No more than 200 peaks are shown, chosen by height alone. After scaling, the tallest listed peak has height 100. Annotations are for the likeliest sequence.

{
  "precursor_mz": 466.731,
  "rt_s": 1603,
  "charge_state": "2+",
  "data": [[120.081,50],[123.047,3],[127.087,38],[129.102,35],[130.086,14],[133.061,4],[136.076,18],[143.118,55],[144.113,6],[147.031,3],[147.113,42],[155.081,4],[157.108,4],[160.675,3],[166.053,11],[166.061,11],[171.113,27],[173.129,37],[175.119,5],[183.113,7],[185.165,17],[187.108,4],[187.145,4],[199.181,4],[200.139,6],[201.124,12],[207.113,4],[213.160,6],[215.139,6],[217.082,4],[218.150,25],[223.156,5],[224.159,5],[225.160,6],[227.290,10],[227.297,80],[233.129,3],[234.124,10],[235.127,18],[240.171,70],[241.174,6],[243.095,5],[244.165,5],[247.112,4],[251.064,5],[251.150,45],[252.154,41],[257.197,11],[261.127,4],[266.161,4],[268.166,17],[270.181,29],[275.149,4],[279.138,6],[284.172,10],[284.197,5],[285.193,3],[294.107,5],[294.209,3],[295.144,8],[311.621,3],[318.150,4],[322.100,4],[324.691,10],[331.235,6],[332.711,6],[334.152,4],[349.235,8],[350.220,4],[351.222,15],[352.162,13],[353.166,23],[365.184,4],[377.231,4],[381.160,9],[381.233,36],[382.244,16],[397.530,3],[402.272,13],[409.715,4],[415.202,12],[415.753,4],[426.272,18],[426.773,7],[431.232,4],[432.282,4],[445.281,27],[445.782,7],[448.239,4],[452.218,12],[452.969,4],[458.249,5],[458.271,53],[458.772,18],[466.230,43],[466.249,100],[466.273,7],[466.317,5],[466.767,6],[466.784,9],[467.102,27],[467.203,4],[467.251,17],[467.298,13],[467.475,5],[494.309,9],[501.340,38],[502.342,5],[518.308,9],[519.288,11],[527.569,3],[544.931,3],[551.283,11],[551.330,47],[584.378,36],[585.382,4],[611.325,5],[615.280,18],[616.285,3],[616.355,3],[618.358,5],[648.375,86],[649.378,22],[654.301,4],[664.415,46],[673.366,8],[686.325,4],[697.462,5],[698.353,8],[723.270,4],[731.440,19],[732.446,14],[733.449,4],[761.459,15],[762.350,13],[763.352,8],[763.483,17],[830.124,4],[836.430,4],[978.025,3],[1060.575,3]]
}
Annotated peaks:
147.113,y1 +K
218.150,y2 +A
365.184,y3 +M(ox)
452.218,y4 +S
615.280,y5 +Y
762.350,y6 +F
171.113,b2 +GL
129.102,y1-H2O
130.086,y1-NH3
200.139,y2-H2O
201.124,y2-NH3
551.283,y5-CH4SO
698.353,y6-CH4SO
143.118,a2
120.081,F immonium
136.076,Y immonium
616.285,y5 M+1
763.352,y6 M+1
Top candidate: GLFYSM(ox)AK
Probability: 99%
Modifications: oxidation on M6; Monoisotopic mass: 931.4473 Da; Matched intensity: 18%; Bonds covered: 6 of 7; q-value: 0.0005

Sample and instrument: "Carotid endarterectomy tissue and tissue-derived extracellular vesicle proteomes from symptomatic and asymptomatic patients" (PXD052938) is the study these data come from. The sample was prepared from Homo sapiens. Enzyme: trypsin. Instrument used: Orbitrap Exploris 480. Fragmentation used: HCD.